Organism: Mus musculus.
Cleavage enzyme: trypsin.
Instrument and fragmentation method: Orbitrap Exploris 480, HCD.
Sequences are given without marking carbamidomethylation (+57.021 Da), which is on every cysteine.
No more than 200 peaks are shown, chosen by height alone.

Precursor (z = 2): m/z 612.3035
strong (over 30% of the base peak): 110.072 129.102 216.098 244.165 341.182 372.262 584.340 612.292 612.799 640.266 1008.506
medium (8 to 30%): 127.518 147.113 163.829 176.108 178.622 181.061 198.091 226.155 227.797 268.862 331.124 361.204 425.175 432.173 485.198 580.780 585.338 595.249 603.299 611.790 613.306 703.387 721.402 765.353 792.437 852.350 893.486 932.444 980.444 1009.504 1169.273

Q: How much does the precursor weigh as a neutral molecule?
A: That works out to 1222.592 Da: (m/z − 1.00728) × 2.

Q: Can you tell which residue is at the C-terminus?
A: Lysine (K).

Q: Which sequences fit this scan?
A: SQDTAHPDKPK
Estimated confidence: firm

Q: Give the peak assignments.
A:
584.34: y5
244.17: y2
129.10: y1-H2O
640.27: b6
216.10: b2
1008.51: y9
372.26: y3
110.07: imm. H
341.18: int. PDK
331.12: b3
226.16: y2-H2O
1009.50: y9 M+1
980.44: b9
585.34: y5 M+1
603.30: parent-H2O++
893.49: y8
721.40: y6
425.18: int. DTAH
147.11: y1
852.35: b8
485.20: b5-H2O
792.44: y7
432.17: b4
703.39: y6-H2O
361.20: y6++

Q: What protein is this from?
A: Nonsense-mediated mRNA decay factor SMG8 (Smg8, Q8VE18), residues 282 to 292.